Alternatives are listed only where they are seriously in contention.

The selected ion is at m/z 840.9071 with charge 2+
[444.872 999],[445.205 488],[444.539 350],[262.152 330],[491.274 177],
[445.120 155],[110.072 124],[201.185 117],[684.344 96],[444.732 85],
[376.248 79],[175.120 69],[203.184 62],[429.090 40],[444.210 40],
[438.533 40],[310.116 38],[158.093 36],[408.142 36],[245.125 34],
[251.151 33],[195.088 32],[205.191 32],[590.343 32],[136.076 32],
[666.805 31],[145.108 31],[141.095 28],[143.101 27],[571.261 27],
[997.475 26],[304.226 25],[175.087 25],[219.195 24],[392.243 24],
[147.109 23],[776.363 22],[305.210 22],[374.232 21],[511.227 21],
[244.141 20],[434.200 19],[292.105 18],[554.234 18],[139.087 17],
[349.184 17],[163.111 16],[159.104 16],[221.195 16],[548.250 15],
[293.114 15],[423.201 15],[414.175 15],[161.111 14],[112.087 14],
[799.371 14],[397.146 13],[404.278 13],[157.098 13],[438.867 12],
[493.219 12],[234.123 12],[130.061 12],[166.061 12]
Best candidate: (itraq8)-ADVYEDIHGDSR [99%]
Modified residues: an iTRAQ 8-plex tag on the N-terminus | Elemental formula: C64[13C]7H109N20[15N]O26 | Observed mass: 1679.800 Da
Labelled peaks: immonium H (110.072); immonium R-17 (112.087); immonium Y (136.076); y1-17 (158.093); y1 (175.120); y2-18 (244.141); y2-17 (245.125); y2 (262.152); tag ion (305.210); internal-HGD (310.116); b1 (376.248); internal-HGDS (397.146); internal-YED (408.142); internal-DIHG (423.201); y4 (434.200); b2 (491.274); y5-17 (554.234); y5 (571.261); b3 (590.343); y6 (684.344); y7 (799.371); b6 (997.475)

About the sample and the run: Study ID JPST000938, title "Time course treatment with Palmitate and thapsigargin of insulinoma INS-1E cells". Sample from Rattus rattus. Conditions of this sample: material: INS-1E insulinoma cells; strain: INS-1E. For digestion, trypsin was used. MS instrument: LTQ Orbitrap Velos | fragmentation: HCD.